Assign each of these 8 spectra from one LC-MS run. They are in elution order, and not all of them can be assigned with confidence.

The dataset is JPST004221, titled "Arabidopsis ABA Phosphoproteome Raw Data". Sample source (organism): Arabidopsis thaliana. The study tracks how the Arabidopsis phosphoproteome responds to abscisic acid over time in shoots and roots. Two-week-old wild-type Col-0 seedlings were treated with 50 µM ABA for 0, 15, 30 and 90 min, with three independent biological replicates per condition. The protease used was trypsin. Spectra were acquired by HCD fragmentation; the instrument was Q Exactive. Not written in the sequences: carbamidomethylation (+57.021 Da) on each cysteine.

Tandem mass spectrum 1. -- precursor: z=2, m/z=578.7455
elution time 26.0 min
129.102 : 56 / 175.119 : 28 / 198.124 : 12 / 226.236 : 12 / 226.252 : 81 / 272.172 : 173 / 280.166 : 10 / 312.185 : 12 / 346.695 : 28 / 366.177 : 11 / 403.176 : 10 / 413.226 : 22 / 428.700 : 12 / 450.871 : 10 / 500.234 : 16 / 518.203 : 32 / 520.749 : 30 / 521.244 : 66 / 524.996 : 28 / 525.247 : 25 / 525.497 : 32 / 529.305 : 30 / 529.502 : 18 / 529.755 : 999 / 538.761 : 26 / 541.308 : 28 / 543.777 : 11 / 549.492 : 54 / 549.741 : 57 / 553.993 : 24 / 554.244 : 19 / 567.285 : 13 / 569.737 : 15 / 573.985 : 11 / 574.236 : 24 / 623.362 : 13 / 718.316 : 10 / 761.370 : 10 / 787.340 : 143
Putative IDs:
1. RMDDSLS[Phospho]PR | 0.98
Share of listed intensity explained: 65%
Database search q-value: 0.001
Marked peaks: 175.119 y1; 272.172 y2; 403.176 b3; 518.203 b4; 529.755 prec-H3PO4²⁺; 541.308 y5-H3PO4; 569.737 prec-H2O²⁺; 718.316 b6; 787.340 b7-H3PO4

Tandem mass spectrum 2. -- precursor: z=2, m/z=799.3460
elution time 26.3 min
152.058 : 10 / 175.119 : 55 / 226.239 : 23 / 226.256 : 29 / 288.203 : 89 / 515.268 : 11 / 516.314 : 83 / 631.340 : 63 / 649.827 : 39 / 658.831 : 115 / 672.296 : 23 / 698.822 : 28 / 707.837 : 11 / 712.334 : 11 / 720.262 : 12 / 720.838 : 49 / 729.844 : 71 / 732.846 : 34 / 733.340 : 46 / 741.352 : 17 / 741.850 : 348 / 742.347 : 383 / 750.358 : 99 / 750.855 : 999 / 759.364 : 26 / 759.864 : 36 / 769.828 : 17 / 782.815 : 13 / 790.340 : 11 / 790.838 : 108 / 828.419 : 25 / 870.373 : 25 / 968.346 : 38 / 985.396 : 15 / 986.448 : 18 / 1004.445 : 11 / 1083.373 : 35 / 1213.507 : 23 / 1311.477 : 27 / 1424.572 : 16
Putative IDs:
1. RTEESS[Phospho]PEVNVDR | 0.45
2. RTEES[Phospho]SPEVNVDR | 0.10
3. other | 0.45
The fragments leave the site open.
Marked peaks (best match): 175.119 y1; 672.296 b6-H3PO4; 750.358 prec-H3PO4²⁺; 790.340 prec-H2O²⁺; 790.838 prec-NH3²⁺; 828.419 y7; 1424.572 y12-NH3

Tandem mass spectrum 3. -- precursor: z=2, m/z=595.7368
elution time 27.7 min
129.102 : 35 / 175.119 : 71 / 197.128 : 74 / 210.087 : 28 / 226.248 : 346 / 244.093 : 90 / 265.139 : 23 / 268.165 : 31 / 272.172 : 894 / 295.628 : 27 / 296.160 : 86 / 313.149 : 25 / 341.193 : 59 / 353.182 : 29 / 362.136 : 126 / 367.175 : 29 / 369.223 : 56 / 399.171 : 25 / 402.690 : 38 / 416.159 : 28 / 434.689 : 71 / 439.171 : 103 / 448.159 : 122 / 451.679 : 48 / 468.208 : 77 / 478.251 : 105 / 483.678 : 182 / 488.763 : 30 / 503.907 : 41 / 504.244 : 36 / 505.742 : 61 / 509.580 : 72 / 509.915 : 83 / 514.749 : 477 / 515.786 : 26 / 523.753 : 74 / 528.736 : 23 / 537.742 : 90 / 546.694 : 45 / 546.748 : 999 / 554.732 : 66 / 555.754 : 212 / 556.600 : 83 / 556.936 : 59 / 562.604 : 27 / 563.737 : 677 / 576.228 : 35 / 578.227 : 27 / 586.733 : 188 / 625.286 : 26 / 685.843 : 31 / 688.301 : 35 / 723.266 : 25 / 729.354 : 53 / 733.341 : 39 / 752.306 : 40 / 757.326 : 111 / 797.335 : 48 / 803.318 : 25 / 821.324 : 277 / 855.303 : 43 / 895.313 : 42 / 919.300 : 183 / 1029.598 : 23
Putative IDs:
1. [Gln->pyro-Glu]-QLAGDM[Oxidation]HS[Phospho]PR | 0.99
Share of listed intensity explained: 67%
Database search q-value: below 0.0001
Marked peaks: 175.119 y1; 197.128 a2; 244.093 internal-AGD; 268.165 a3; 272.172 y2; 296.160 b3; 313.149 y5-H3PO4²⁺; 341.193 y3-H3PO4; 353.182 b4; 362.136 y5²⁺; 399.171 y7-H3PO4²⁺; 416.159 y7-CH4SO²⁺; 434.689 y8-H3PO4²⁺; 439.171 y3; 448.159 y7²⁺; 451.679 y8-CH4SO²⁺; 468.208 b5; 478.251 y4-H3PO4; 483.678 y8²⁺; 546.748 prec-H3PO4²⁺; 563.737 prec-CH4SO²⁺; 576.228 y4; 586.733 prec-H2O²⁺; 625.286 y5-H3PO4; 688.301 b7-CH4SO; 723.266 y5; 752.306 b7; 797.335 y7-H3PO4; 821.324 b8-H3PO4; 855.303 b8-CH4SO; 895.313 y7; 919.300 b8

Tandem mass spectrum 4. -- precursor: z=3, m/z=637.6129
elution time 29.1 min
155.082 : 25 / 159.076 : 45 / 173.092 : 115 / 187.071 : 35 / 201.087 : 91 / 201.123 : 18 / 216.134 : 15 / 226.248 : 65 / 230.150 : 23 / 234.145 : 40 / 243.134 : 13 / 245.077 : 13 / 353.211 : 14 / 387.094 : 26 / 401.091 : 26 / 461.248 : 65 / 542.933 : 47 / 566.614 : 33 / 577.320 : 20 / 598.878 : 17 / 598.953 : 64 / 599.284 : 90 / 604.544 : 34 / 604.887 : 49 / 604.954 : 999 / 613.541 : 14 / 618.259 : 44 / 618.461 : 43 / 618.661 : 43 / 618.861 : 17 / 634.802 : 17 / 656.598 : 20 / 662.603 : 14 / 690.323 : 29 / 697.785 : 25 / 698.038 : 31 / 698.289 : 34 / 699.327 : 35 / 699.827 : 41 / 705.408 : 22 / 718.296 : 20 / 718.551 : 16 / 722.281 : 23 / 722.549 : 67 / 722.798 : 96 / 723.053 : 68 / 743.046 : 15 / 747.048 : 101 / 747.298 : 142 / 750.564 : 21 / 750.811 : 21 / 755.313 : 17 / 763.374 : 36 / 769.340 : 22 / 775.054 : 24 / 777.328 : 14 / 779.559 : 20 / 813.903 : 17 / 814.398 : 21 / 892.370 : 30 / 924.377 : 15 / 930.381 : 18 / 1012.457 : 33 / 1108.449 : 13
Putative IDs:
1. DATKEYS[Phospho]DSEKETSLK | 0.95
Share of listed intensity explained: 48%
Marked peaks: 155.082 internal-AT-H2O; 159.076 a2; 173.092 internal-AT; 187.071 b2; 201.123 internal-SL; 230.150 internal-TK; 353.211 y6²⁺; 461.248 y8²⁺; 577.320 y5; 604.954 prec-H3PO4³⁺; 634.802 y11-H3PO4²⁺; 699.327 y12-H3PO4²⁺; 699.827 y12-H3PO4²⁺+i; 705.408 y6; 763.374 y13-H3PO4²⁺; 813.903 y14-H3PO4²⁺; 814.398 y14-H3PO4²⁺+i; 892.370 b8-H3PO4; 1108.449 b10-H3PO4

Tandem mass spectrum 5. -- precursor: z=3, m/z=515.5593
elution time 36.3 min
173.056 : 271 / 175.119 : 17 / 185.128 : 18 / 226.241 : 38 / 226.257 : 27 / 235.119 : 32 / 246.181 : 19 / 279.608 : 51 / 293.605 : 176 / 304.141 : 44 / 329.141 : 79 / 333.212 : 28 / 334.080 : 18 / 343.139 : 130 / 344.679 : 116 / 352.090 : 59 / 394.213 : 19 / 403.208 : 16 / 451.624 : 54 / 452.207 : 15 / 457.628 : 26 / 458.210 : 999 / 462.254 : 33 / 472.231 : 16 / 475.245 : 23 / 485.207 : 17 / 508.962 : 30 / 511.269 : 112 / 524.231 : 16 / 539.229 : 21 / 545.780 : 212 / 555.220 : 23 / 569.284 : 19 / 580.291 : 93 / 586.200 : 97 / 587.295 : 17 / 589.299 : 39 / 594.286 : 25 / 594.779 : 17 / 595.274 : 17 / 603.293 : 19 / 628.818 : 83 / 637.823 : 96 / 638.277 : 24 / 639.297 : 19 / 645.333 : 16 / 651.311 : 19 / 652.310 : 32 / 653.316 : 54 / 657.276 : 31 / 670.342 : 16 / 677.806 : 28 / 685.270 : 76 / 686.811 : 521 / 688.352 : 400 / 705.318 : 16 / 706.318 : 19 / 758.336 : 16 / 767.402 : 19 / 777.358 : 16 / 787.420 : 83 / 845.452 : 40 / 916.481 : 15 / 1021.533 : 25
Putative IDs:
1. GDPSS[Phospho]PHVPEESVK | 0.99
Share of listed intensity explained: 69%
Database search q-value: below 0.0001
Marked peaks: 173.056 b2; 235.119 internal-PH; 246.181 y2; 333.212 y3; 334.080 internal-PSS[Phospho]-H2O; 344.679 y6²⁺; 352.090 internal-PSS[Phospho]; 394.213 y7²⁺; 458.210 y12³⁺; 462.254 y4; 511.269 y9²⁺; 545.780 y10-H3PO4²⁺; 586.200 internal-PSS[Phospho]PH; 589.299 y11-H3PO4²⁺; 637.823 y12-H3PO4²⁺; 670.342 y6-H2O; 677.806 y12-H2O²⁺; 685.270 internal-PSS[Phospho]PHV; 686.811 y12²⁺; 688.352 y6; 787.420 y7; 1021.533 y9

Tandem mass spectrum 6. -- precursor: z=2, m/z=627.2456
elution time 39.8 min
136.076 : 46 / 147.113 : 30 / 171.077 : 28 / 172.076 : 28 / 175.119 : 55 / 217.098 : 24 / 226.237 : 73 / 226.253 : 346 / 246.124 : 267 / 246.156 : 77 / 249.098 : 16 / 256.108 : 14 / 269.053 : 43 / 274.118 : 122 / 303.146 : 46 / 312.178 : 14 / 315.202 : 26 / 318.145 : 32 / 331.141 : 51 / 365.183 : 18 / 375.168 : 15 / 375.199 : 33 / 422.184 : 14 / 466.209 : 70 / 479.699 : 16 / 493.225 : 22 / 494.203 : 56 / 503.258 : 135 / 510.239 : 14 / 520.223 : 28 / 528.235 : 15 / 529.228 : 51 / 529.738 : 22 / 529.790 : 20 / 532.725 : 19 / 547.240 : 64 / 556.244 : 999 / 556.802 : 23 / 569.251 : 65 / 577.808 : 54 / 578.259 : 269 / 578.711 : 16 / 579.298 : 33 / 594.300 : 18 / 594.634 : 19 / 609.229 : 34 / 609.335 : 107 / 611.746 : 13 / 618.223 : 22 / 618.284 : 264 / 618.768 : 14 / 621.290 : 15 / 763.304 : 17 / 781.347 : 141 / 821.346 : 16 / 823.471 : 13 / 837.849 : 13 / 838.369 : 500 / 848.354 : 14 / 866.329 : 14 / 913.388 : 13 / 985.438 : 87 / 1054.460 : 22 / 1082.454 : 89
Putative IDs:
1. TS[Phospho]FGYDQEAR | 0.65
2. T[Phospho]SFGYDQEAR | 0.30
The fragments leave the site open.
Marked peaks (best match): 136.076 Imm-Y; 171.077 b2-H3PO4; 175.119 y1; 246.156 y2; 269.053 b2; 318.145 b3-H3PO4; 375.168 b4-H3PO4; 375.199 y3; 493.225 y8²⁺; 503.258 y4; 578.259 prec-H3PO4²⁺; 618.284 y5; 781.347 y6; 821.346 y7-NH3; 838.369 y7; 985.438 y8; 1054.460 y9-H3PO4

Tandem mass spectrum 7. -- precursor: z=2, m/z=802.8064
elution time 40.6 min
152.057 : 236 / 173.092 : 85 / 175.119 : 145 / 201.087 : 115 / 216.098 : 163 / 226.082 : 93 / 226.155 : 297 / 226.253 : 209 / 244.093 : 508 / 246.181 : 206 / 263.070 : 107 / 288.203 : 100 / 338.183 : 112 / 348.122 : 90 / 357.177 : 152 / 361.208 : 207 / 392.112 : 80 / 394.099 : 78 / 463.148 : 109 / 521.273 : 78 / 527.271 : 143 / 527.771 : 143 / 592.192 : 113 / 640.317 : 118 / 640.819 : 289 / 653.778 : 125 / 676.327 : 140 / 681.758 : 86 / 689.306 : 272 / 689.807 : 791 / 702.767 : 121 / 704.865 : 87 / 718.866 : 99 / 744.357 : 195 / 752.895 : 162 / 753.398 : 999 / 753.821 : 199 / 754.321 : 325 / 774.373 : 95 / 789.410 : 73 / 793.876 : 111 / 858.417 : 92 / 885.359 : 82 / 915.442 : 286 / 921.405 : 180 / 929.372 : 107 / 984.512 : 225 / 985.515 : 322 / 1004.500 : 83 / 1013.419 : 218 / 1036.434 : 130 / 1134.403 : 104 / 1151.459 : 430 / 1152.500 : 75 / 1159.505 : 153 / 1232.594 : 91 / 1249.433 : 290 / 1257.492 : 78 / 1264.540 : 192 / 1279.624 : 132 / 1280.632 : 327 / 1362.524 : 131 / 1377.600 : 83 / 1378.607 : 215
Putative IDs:
1. AEM[Oxidation]DEGAS[Phospho]DEIDVK | 0.99
Share of listed intensity explained: 22%
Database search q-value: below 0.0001
Marked peaks: 173.092 a2; 201.087 b2; 246.181 y2; 348.122 b3; 361.208 y3; 463.148 b4; 592.192 b5; 653.778 y12-H3PO4²⁺; 702.767 y12²⁺; 753.821 prec-H3PO4²⁺; 754.321 prec-H3PO4²⁺+i; 858.417 y8-H3PO4; 885.359 y7; 915.442 y9-H3PO4; 1013.419 y9; 1159.505 y11-H3PO4; 1257.492 y11

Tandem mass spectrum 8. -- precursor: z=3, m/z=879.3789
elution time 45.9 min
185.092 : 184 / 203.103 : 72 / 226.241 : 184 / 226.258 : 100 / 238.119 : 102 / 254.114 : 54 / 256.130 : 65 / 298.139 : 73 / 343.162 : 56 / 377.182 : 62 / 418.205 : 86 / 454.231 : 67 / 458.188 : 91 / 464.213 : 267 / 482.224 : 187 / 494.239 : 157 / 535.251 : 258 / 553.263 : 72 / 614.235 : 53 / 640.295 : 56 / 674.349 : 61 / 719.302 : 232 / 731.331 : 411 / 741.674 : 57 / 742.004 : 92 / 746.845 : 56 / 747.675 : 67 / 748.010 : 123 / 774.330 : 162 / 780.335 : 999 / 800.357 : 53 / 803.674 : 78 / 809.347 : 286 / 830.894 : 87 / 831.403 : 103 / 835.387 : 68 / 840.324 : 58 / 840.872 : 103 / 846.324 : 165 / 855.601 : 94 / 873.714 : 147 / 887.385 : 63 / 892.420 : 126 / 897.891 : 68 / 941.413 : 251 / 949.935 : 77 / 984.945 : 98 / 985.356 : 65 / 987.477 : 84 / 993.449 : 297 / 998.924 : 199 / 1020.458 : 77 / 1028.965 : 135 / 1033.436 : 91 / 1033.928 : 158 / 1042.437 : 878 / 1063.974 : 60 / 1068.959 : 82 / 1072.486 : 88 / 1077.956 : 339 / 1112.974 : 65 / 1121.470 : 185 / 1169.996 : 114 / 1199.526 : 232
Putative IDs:
1. [Gln->pyro-Glu]-QVSPSASDSNSRPLNQSS[Phospho]PSEQDR | 0.95
Share of listed intensity explained: 75%
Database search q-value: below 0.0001
Marked peaks: 185.092 internal-SP; 238.119 internal-PSA-H2O; 256.130 internal-PSA; 298.139 b3; 343.162 internal-SPSA; 377.182 b4-H2O; 418.205 y3; 454.231 a5; 458.188 internal-PSASD; 464.213 b5-H2O; 482.224 b5; 535.251 b6-H2O; 553.263 b6; 614.235 y10²⁺; 640.295 b7; 719.302 y12²⁺; 731.331 y6; 780.335 y21³⁺; 800.357 y7-H3PO4; 809.347 y22³⁺; 840.872 y14²⁺; 887.385 y8-H3PO4; 892.420 y16-H3PO4²⁺; 897.891 y15²⁺; 941.413 y16²⁺; 949.935 y17-H3PO4²⁺; 985.356 y8; 993.449 y18-H3PO4²⁺; 998.924 y17²⁺; 1028.965 y19-H3PO4²⁺; 1033.436 y18-H2O²⁺; 1033.928 y18-NH3²⁺; 1042.437 y18²⁺; 1068.959 y19-H2O²⁺; 1072.486 y20-H3PO4²⁺; 1077.956 y19²⁺; 1121.470 y20²⁺; 1169.996 y21²⁺; 1199.526 b12